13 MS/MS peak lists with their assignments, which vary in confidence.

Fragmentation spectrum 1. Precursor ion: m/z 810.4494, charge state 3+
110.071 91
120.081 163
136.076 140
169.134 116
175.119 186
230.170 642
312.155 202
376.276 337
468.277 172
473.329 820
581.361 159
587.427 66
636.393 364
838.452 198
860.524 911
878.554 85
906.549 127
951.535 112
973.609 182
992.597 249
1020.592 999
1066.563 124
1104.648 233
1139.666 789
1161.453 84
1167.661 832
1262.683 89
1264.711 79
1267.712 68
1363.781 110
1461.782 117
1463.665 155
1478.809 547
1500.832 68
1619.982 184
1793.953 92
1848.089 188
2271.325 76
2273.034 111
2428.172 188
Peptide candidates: {"(+229.16)-K(+229.16)MTSNFPVDLSDYPK(+229.16)": "99%"}
PTMs: a TMT 6/10/11-plex tag on the N-terminus, a TMT 6/10/11-plex tag on K1 and a TMT 6/10/11-plex tag on K15
Theoretical neutral mass: 2428.3281 Da
Bond coverage: 11 of 14
Precursor neutral mass: 2428.326 Da
Order not fixed by the main ion series: M2-S4, S11-D12
Peak labels:
110.071 91 <unknown>
120.081 163 <immonium F>
136.076 140 <immonium Y>
169.134 116 <unknown>
175.119 186 <unknown>
230.170 642 <cleaved tag>
312.155 202 <internal PVD>
376.276 337 <y1>
468.277 172 <unknown>
473.329 820 <y2>
581.361 159 <unknown>
587.427 66 <b1>
636.393 364 <y3>
838.452 198 <y5>
860.524 911 <unknown>
878.554 85 <a4>
906.549 127 <b4>
951.535 112 <y6>
973.609 182 <unknown>
992.597 249 <a5>
1020.592 999 <b5>
1066.563 124 <y7>
1104.648 233 <unknown>
1139.666 789 <a6>
1161.453 84 <unknown>
1167.661 832 <b6>
1262.683 89 <y9>
1264.711 79 <b7>
1267.712 68 <unknown>
1363.781 110 <b8>
1461.782 117 <b9-NH3>
1463.665 155 <unknown>
1478.809 547 <b9>
1500.832 68 <unknown>
1619.982 184 <unknown>
1793.953 92 <b12>
1848.089 188 <unknown>
2271.325 76 <unknown>
2273.034 111 <unknown>
2428.172 188 <unknown>

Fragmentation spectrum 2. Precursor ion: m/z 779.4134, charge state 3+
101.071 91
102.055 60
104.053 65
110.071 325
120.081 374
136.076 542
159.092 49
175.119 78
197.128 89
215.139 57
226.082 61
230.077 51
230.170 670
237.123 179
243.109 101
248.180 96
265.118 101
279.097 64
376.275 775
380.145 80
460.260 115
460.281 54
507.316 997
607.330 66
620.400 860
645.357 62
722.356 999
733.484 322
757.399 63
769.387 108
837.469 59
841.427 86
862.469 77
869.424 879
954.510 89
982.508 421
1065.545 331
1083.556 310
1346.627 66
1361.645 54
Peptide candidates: {"(+229.16)-TEFDFITYDNQLLMK(+229.16)": "99%"}
PTMs: a TMT 6/10/11-plex tag on the N-terminus and a TMT 6/10/11-plex tag on K15
Theoretical neutral mass: 2335.2176 Da
Bond coverage: 11 of 14
Precursor neutral mass: 2335.218 Da
Order not fixed by the main ion series: T1-E2, Y8-D9, N10-Q11
Peak labels:
101.071 91 <immonium Q>
102.055 60 <immonium E>
104.053 65 <immonium M>
110.071 325 <unknown>
120.081 374 <immonium F>
136.076 542 <immonium Y>
159.092 49 <unknown>
175.119 78 <unknown>
197.128 89 <internal IT-H2O>
215.139 57 <internal IT>
226.082 61 <unknown>
230.077 51 <internal DN>
230.170 670 <cleaved tag>
237.123 179 <internal TY-CO>
243.109 101 <internal NQ>
248.180 96 <unknown>
265.118 101 <internal TY>
279.097 64 <internal YD>
376.275 775 <y1>
380.145 80 <internal TYD>
460.260 115 <b2>
460.281 54 <unknown>
507.316 997 <y2>
607.330 66 <b3>
620.400 860 <y3>
645.357 62 <unknown>
722.356 999 <b4>
733.484 322 <y4>
757.399 63 <unknown>
769.387 108 <unknown>
837.469 59 <unknown>
841.427 86 <a5>
862.469 77 <unknown>
869.424 879 <b5>
954.510 89 <a6>
982.508 421 <b6>
1065.545 331 <b7-H2O>
1083.556 310 <b7>
1346.627 66 <unknown>
1361.645 54 <b9>

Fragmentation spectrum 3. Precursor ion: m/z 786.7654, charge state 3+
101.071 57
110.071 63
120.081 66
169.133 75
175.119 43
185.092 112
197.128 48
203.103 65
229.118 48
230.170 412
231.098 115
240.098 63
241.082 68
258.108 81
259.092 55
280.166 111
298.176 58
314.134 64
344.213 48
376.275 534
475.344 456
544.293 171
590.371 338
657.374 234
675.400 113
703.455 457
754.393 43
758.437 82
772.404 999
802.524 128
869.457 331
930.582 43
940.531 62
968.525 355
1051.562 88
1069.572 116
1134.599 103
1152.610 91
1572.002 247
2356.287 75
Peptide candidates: {"(+229.16)-NAELDPVTTEEQVLDVK(+229.16)": "99%"}
PTMs: a TMT 6/10/11-plex tag on the N-terminus and a TMT 6/10/11-plex tag on K17
Theoretical neutral mass: 2357.2732 Da
Bond coverage: 13 of 16
Precursor neutral mass: 2357.274 Da
Order not fixed by the main ion series: A2-E3, T9-E11
Peak labels:
101.071 57 <immonium Q>
110.071 63 <unknown>
120.081 66 <unknown>
169.133 75 <internal PV-CO>
175.119 43 <unknown>
185.092 112 <internal TT-H2O>
197.128 48 <internal PV>
203.103 65 <internal TT>
229.118 48 <internal LD>
230.170 412 <cleaved tag>
231.098 115 <internal TE>
240.098 63 <internal EQ-H2O>
241.082 68 <internal EE-H2O>
258.108 81 <internal EQ>
259.092 55 <internal EE>
280.166 111 <internal PVT-H2O>
298.176 58 <internal PVT>
314.134 64 <unknown>
344.213 48 <b1>
376.275 534 <y1>
475.344 456 <y2>
544.293 171 <b3>
590.371 338 <y3>
657.374 234 <b4>
675.400 113 <unknown>
703.455 457 <y4>
754.393 43 <b5-H2O>
758.437 82 <unknown>
772.404 999 <b5>
802.524 128 <y5>
869.457 331 <b6>
930.582 43 <y6>
940.531 62 <a7>
968.525 355 <b7>
1051.562 88 <b8-H2O>
1069.572 116 <b8>
1134.599 103 <unknown>
1152.610 91 <b9-H2O>
1572.002 247 <unknown>
2356.287 75 <unknown>

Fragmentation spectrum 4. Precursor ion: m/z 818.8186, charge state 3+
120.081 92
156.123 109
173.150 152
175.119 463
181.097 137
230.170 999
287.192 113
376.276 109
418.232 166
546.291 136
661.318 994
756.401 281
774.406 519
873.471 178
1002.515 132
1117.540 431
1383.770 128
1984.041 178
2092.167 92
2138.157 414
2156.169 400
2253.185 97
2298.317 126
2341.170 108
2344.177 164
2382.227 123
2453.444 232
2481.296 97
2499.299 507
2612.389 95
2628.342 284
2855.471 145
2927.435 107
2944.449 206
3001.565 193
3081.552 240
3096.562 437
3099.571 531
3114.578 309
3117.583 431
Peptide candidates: {"(+229.16)-FVGFIVVSC(+57.02)PLK(+229.16)ADSK(+229.16)": "60%"}
Precursor neutral mass: 2453.434 Da
Peak labels:
120.081 92 <immonium F>
156.123 109 <unknown>
173.150 152 <unknown>
175.119 463 <unknown>
181.097 137 <unknown>
230.170 999 <cleaved tag>
287.192 113 <unknown>
376.276 109 <y1>
418.232 166 <unknown>
546.291 136 <unknown>
661.318 994 <unknown>
756.401 281 <unknown>
774.406 519 <unknown>
873.471 178 <unknown>
1002.515 132 <unknown>
1117.540 431 <unknown>
1383.770 128 <unknown>
1984.041 178 <unknown>
2092.167 92 <unknown>
2138.157 414 <unknown>
2156.169 400 <unknown>
2253.185 97 <unknown>
2298.317 126 <unknown>
2341.170 108 <unknown>
2344.177 164 <unknown>
2382.227 123 <unknown>
2453.444 232 <unknown>
2481.296 97 <unknown>
2499.299 507 <unknown>
2612.389 95 <unknown>
2628.342 284 <unknown>
2855.471 145 <unknown>
2927.435 107 <unknown>
2944.449 206 <unknown>
3001.565 193 <unknown>
3081.552 240 <unknown>
3096.562 437 <unknown>
3099.571 531 <unknown>
3114.578 309 <unknown>
3117.583 431 <unknown>

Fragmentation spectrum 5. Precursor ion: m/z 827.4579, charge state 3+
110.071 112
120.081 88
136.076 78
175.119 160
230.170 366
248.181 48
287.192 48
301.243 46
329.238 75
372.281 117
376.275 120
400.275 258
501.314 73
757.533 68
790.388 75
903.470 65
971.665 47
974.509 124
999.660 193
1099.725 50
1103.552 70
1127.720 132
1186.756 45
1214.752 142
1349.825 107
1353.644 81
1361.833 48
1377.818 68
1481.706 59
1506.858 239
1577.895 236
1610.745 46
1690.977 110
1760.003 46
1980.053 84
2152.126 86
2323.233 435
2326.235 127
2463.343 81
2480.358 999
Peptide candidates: {"(+229.16)-VAK(+229.16)LEQSYEALC(+57.02)ELAAAR": "99%"}
PTMs: a TMT 6/10/11-plex tag on the N-terminus, a TMT 6/10/11-plex tag on K3 and carbamidomethylation on C12
Theoretical neutral mass: 2479.3510 Da
Bond coverage: 13 of 17
Precursor neutral mass: 2479.352 Da
Order not fixed by the main ion series: C12-E13, L14-A17
Peak labels:
110.071 112 <unknown>
120.081 88 <unknown>
136.076 78 <immonium Y>
175.119 160 <y1>
230.170 366 <cleaved tag>
248.181 48 <unknown>
287.192 48 <unknown>
301.243 46 <a1>
329.238 75 <b1>
372.281 117 <a2>
376.275 120 <unknown>
400.275 258 <b2>
501.314 73 <y5>
757.533 68 <b3>
790.388 75 <y7>
903.470 65 <y8>
971.665 47 <a5>
974.509 124 <y9>
999.660 193 <b5>
1099.725 50 <a6>
1103.552 70 <y10>
1127.720 132 <b6>
1186.756 45 <a7>
1214.752 142 <b7>
1349.825 107 <a8>
1353.644 81 <y12>
1361.833 48 <unknown>
1377.818 68 <b8>
1481.706 59 <y13>
1506.858 239 <b9>
1577.895 236 <b10>
1610.745 46 <y14>
1690.977 110 <b11>
1760.003 46 <unknown>
1980.053 84 <b13>
2152.126 86 <y17>
2323.233 435 <unknown>
2326.235 127 <unknown>
2463.343 81 <unknown>
2480.358 999 <precursor>

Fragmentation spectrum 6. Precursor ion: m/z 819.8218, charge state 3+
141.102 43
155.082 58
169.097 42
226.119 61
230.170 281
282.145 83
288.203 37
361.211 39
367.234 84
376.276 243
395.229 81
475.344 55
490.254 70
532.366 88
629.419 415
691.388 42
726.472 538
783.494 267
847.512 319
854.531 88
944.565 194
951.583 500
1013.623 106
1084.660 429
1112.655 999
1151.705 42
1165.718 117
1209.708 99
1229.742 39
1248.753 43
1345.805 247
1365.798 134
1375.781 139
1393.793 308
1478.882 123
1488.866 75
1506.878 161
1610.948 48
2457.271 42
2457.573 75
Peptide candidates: {"(+229.16)-MEK(+229.16)PPAPPSLPAGPPGVK(+229.16)": "99%"}
PTMs: a TMT 6/10/11-plex tag on the N-terminus, a TMT 6/10/11-plex tag on K3 and a TMT 6/10/11-plex tag on K18
Theoretical neutral mass: 2456.4434 Da
Bond coverage: 16 of 17
Precursor neutral mass: 2456.444 Da
Order not fixed by the main ion series: P5-A6
Peak labels:
141.102 43 <internal PA-CO>
155.082 58 <internal GP>
169.097 42 <internal PA>
226.119 61 <internal PAG>
230.170 281 <cleaved tag>
282.145 83 <internal PPS>
288.203 37 <unknown>
361.211 39 <b1>
367.234 84 <unknown>
376.276 243 <y1>
395.229 81 <internal PPSL>
475.344 55 <y2>
490.254 70 <b2>
532.366 88 <y3>
629.419 415 <y4>
691.388 42 <unknown>
726.472 538 <y5>
783.494 267 <y6>
847.512 319 <b3>
854.531 88 <y7>
944.565 194 <b4>
951.583 500 <y8>
1013.623 106 <unknown>
1084.660 429 <a6>
1112.655 999 <b6>
1151.705 42 <y10>
1165.718 117 <unknown>
1209.708 99 <b7>
1229.742 39 <unknown>
1248.753 43 <y11>
1345.805 247 <y12>
1365.798 134 <a9>
1375.781 139 <b9-H2O>
1393.793 308 <b9>
1478.882 123 <a10>
1488.866 75 <b10-H2O>
1506.878 161 <b10>
1610.948 48 <y15>
2457.271 42 <unknown>
2457.573 75 <unknown>

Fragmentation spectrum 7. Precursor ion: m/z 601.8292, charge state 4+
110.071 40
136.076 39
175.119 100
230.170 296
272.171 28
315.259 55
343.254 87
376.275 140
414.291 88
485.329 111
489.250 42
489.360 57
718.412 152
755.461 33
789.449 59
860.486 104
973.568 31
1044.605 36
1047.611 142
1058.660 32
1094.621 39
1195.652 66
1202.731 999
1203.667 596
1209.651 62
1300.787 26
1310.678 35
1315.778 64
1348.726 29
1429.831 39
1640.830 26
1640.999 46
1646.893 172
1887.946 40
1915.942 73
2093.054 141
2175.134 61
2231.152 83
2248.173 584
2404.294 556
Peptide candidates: {"(+229.16)-YSQK(+229.16)EDRYEEEIK(+229.16)": "90%"}
PTMs: a TMT 6/10/11-plex tag on the N-terminus, a TMT 6/10/11-plex tag on K4 and a TMT 6/10/11-plex tag on K13
Theoretical neutral mass: 2403.2890 Da
Bond coverage: 4 of 12
Precursor neutral mass: 2403.288 Da
Order not fixed by the main ion series: Y1-E5, R7-E11
Peak labels:
110.071 40 <unknown>
136.076 39 <immonium Y>
175.119 100 <unknown>
230.170 296 <cleaved tag>
272.171 28 <unknown>
315.259 55 <unknown>
343.254 87 <unknown>
376.275 140 <y1>
414.291 88 <unknown>
485.329 111 <unknown>
489.250 42 <unknown>
489.360 57 <y2>
718.412 152 <unknown>
755.461 33 <unknown>
789.449 59 <unknown>
860.486 104 <unknown>
973.568 31 <unknown>
1044.605 36 <unknown>
1047.611 142 <unknown>
1058.660 32 <unknown>
1094.621 39 <b5>
1195.652 66 <y7>
1202.731 999 <unknown>
1203.667 596 <unknown>
1209.651 62 <b6>
1300.787 26 <unknown>
1310.678 35 <y8>
1315.778 64 <unknown>
1348.726 29 <b7-NH3>
1429.831 39 <unknown>
1640.830 26 <b9-NH3>
1640.999 46 <unknown>
1646.893 172 <unknown>
1887.946 40 <a11>
1915.942 73 <b11>
2093.054 141 <unknown>
2175.134 61 <unknown>
2231.152 83 <unknown>
2248.173 584 <unknown>
2404.294 556 <precursor>

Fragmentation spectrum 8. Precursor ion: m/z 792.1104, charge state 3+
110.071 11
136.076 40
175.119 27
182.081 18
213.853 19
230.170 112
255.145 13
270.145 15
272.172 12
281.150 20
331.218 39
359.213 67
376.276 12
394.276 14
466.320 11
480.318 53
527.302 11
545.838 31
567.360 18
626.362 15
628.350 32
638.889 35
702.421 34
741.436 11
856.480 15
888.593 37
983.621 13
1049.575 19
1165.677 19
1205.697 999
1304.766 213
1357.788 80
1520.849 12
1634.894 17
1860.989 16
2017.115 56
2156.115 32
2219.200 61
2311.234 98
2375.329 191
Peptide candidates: {"(+229.16)-EPATINYPFEK(+229.16)GPLSPR": "90%"}
PTMs: a TMT 6/10/11-plex tag on the N-terminus and a TMT 6/10/11-plex tag on K11
Theoretical neutral mass: 2373.3098 Da
Bond coverage: 8 of 16
Precursor neutral mass: 2373.309 Da
Order not fixed by the main ion series: P2-A3, N6-E10, G12-S15
Peak labels:
110.071 11 <unknown>
136.076 40 <immonium Y>
175.119 27 <y1>
182.081 18 <unknown>
213.853 19 <unknown>
230.170 112 <cleaved tag>
255.145 13 <y2-NH3>
270.145 15 <unknown>
272.172 12 <y2>
281.150 20 <unknown>
331.218 39 <a1>
359.213 67 <b1>
376.276 12 <unknown>
394.276 14 <unknown>
466.320 11 <unknown>
480.318 53 <unknown>
527.302 11 <b3>
545.838 31 <unknown>
567.360 18 <unknown>
626.362 15 <y6>
628.350 32 <b4>
638.889 35 <unknown>
702.421 34 <unknown>
741.436 11 <b5>
856.480 15 <unknown>
888.593 37 <unknown>
983.621 13 <y7>
1049.575 19 <unknown>
1165.677 19 <unknown>
1205.697 999 <unknown>
1304.766 213 <unknown>
1357.788 80 <unknown>
1520.849 12 <unknown>
1634.894 17 <unknown>
1860.989 16 <unknown>
2017.115 56 <unknown>
2156.115 32 <unknown>
2219.200 61 <unknown>
2311.234 98 <unknown>
2375.329 191 <unknown>

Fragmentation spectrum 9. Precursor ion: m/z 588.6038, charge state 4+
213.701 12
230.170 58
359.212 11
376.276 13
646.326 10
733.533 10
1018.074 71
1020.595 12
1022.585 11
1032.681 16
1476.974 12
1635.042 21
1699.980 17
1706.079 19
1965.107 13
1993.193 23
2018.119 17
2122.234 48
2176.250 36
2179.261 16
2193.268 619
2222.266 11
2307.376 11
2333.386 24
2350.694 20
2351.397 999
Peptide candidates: {"(+229.16)-EGTEASASK(+229.16)GLEK(+229.16)K(+229.16)": "90%"}
PTMs: a TMT 6/10/11-plex tag on the N-terminus, a TMT 6/10/11-plex tag on K9, a TMT 6/10/11-plex tag on K13 and a TMT 6/10/11-plex tag on K14
Theoretical neutral mass: 2350.3879 Da
Bond coverage: 7 of 13
Precursor neutral mass: 2350.386 Da
Order not fixed by the main ion series: G2-E4, S6-A7, S8-K9, G10-E12
Peak labels:
213.701 12 <unknown>
230.170 58 <cleaved tag>
359.212 11 <b1>
376.276 13 <y1>
646.326 10 <b4>
733.533 10 <y2>
1018.074 71 <unknown>
1020.595 12 <unknown>
1022.585 11 <unknown>
1032.681 16 <y5>
1476.974 12 <y7>
1635.042 21 <y9>
1699.980 17 <unknown>
1706.079 19 <y10>
1965.107 13 <unknown>
1993.193 23 <y13>
2018.119 17 <unknown>
2122.234 48 <unknown>
2176.250 36 <unknown>
2179.261 16 <unknown>
2193.268 619 <unknown>
2222.266 11 <unknown>
2307.376 11 <unknown>
2333.386 24 <unknown>
2350.694 20 <unknown>
2351.397 999 <precursor>

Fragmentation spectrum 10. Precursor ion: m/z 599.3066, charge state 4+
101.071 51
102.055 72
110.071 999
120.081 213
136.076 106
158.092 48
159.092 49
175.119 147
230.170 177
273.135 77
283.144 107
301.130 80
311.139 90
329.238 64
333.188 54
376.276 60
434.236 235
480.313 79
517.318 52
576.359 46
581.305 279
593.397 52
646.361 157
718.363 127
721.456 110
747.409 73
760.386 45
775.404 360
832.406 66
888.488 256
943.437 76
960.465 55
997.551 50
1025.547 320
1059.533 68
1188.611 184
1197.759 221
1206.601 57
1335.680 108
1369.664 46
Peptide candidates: {"(+229.16)-VTSEELHYFVQNHFTSAR": "99%"}
PTMs: a TMT 6/10/11-plex tag on the N-terminus
Theoretical neutral mass: 2393.1967 Da
Bond coverage: 15 of 17
Precursor neutral mass: 2393.197 Da
Order not fixed by the main ion series: T2-S3, S16-A17
Peak labels:
101.071 51 <immonium Q>
102.055 72 <immonium E>
110.071 999 <immonium H>
120.081 213 <immonium F>
136.076 106 <immonium Y>
158.092 48 <y1-NH3>
159.092 49 <unknown>
175.119 147 <y1>
230.170 177 <cleaved tag>
273.135 77 <internal HY-CO>
283.144 107 <internal YF-CO>
301.130 80 <internal HY>
311.139 90 <internal YF>
329.238 64 <b1>
333.188 54 <y3>
376.276 60 <unknown>
434.236 235 <y4>
480.313 79 <unknown>
517.318 52 <b3>
576.359 46 <unknown>
581.305 279 <y5>
593.397 52 <unknown>
646.361 157 <b4>
718.363 127 <y6>
721.456 110 <unknown>
747.409 73 <a5>
760.386 45 <unknown>
775.404 360 <b5>
832.406 66 <y7>
888.488 256 <b6>
943.437 76 <y8-NH3>
960.465 55 <y8>
997.551 50 <a7>
1025.547 320 <b7>
1059.533 68 <y9>
1188.611 184 <b8>
1197.759 221 <unknown>
1206.601 57 <y10>
1335.680 108 <b9>
1369.664 46 <y11>

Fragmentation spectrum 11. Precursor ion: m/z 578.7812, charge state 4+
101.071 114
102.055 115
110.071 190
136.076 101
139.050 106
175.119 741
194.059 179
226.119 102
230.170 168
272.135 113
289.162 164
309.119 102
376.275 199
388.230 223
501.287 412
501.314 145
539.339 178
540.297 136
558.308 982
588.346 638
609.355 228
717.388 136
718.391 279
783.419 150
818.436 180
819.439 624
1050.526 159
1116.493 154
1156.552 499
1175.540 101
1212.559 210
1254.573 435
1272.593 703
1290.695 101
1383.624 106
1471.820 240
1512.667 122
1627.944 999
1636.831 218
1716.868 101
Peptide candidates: {"(+229.16)-VGDGPQQEPGEDEERRER": "90%"}
PTMs: a TMT 6/10/11-plex tag on the N-terminus
Theoretical neutral mass: 2311.0992 Da
Bond coverage: 6 of 17
Precursor neutral mass: 2311.096 Da
Order not fixed by the main ion series: V1-D3, P5-Q6, Q7-E8, G10-E17
Peak labels:
101.071 114 <immonium Q>
102.055 115 <immonium E>
110.071 190 <unknown>
136.076 101 <unknown>
139.050 106 <unknown>
175.119 741 <y1>
194.059 179 <unknown>
226.119 102 <unknown>
230.170 168 <cleaved tag>
272.135 113 <unknown>
289.162 164 <unknown>
309.119 102 <unknown>
376.275 199 <unknown>
388.230 223 <unknown>
501.287 412 <b3>
501.314 145 <unknown>
539.339 178 <unknown>
540.297 136 <b4-H2O>
558.308 982 <b4>
588.346 638 <unknown>
609.355 228 <unknown>
717.388 136 <unknown>
718.391 279 <unknown>
783.419 150 <b6>
818.436 180 <unknown>
819.439 624 <unknown>
1050.526 159 <unknown>
1116.493 154 <unknown>
1156.552 499 <precursor++>
1175.540 101 <y9>
1212.559 210 <unknown>
1254.573 435 <y10-H2O>
1272.593 703 <y10>
1290.695 101 <unknown>
1383.624 106 <y11-H2O>
1471.820 240 <unknown>
1512.667 122 <y12-NH3>
1627.944 999 <unknown>
1636.831 218 <unknown>
1716.868 101 <unknown>

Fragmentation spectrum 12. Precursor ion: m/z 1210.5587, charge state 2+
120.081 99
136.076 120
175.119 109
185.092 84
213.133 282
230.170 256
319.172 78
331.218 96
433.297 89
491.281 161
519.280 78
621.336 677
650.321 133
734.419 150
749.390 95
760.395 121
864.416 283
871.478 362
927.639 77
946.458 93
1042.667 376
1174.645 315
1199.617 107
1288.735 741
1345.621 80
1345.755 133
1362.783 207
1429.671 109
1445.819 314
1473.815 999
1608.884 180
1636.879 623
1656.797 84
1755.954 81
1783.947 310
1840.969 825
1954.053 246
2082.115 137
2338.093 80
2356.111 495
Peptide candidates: {"(+229.16)-TMGMVDIFNGDADLSGM(+15.99)TGSR": "90%"}
PTMs: a TMT 6/10/11-plex tag on the N-terminus and oxidation on M17
Theoretical neutral mass: 2419.1021 Da
Bond coverage: 7 of 20
Precursor neutral mass: 2419.103 Da
Order not fixed by the main ion series: M2-G3, I7-T18, G19-S20
Peak labels:
120.081 99 <immonium F>
136.076 120 <unknown>
175.119 109 <y1>
185.092 84 <unknown>
213.133 282 <unknown>
230.170 256 <cleaved tag>
319.172 78 <y3>
331.218 96 <b1>
433.297 89 <unknown>
491.281 161 <a3>
519.280 78 <b3>
621.336 677 <unknown>
650.321 133 <b4>
734.419 150 <unknown>
749.390 95 <b5>
760.395 121 <y8-CH4SO>
864.416 283 <b6>
871.478 362 <unknown>
927.639 77 <unknown>
946.458 93 <y10-CH4SO>
1042.667 376 <unknown>
1174.645 315 <unknown>
1199.617 107 <unknown>
1288.735 741 <unknown>
1345.621 80 <unknown>
1345.755 133 <unknown>
1362.783 207 <unknown>
1429.671 109 <unknown>
1445.819 314 <unknown>
1473.815 999 <unknown>
1608.884 180 <unknown>
1636.879 623 <unknown>
1656.797 84 <unknown>
1755.954 81 <unknown>
1783.947 310 <unknown>
1840.969 825 <unknown>
1954.053 246 <unknown>
2082.115 137 <unknown>
2338.093 80 <unknown>
2356.111 495 <unknown>

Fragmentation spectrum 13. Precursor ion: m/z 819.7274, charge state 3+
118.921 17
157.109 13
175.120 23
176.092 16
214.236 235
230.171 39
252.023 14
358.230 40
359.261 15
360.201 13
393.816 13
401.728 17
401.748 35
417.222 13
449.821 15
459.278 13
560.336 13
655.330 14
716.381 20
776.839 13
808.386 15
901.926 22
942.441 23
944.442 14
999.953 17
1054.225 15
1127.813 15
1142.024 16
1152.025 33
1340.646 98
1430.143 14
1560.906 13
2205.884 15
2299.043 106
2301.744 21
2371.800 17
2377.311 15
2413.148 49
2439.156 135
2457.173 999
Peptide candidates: {"(+229.16)-QTQEATNDQNRGTETHGQGR": "90%"}
PTMs: a TMT 6/10/11-plex tag on the N-terminus
Theoretical neutral mass: 2456.1591 Da
Bond coverage: 9 of 19
Precursor neutral mass: 2456.160 Da
Order not fixed by the main ion series: Q3-E4, A5-D8, Q9-R11, G12-E14, T15-H16, Q18-G19
Peak labels:
118.921 17 <unknown>
157.109 13 <y1-H2O>
175.120 23 <y1>
176.092 16 <unknown>
214.236 235 <unknown>
230.171 39 <cleaved tag>
252.023 14 <unknown>
358.230 40 <b1>
359.261 15 <unknown>
360.201 13 <y3>
393.816 13 <unknown>
401.728 17 <unknown>
401.748 35 <unknown>
417.222 13 <y4>
449.821 15 <unknown>
459.278 13 <b2>
560.336 13 <unknown>
655.330 14 <y6>
716.381 20 <b4>
776.839 13 <unknown>
808.386 15 <unknown>
901.926 22 <b14++>
942.441 23 <y9>
944.442 14 <unknown>
999.953 17 <y18++>
1054.225 15 <unknown>
1127.813 15 <unknown>
1142.024 16 <unknown>
1152.025 33 <unknown>
1340.646 98 <y12>
1430.143 14 <unknown>
1560.906 13 <unknown>
2205.884 15 <unknown>
2299.043 106 <unknown>
2301.744 21 <unknown>
2371.800 17 <unknown>
2377.311 15 <unknown>
2413.148 49 <unknown>
2439.156 135 <unknown>
2457.173 999 <precursor>

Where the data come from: Taxonomy: Homo sapiens. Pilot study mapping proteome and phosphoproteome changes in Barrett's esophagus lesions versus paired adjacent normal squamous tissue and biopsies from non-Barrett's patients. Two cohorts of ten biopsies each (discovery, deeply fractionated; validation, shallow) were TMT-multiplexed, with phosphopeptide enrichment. Digested with trypsin. Acquisition was done on Q Exactive HF-X. These are deconvoluted peaks, so an ion of higher charge, the precursor included, can appear at its 1+ m/z.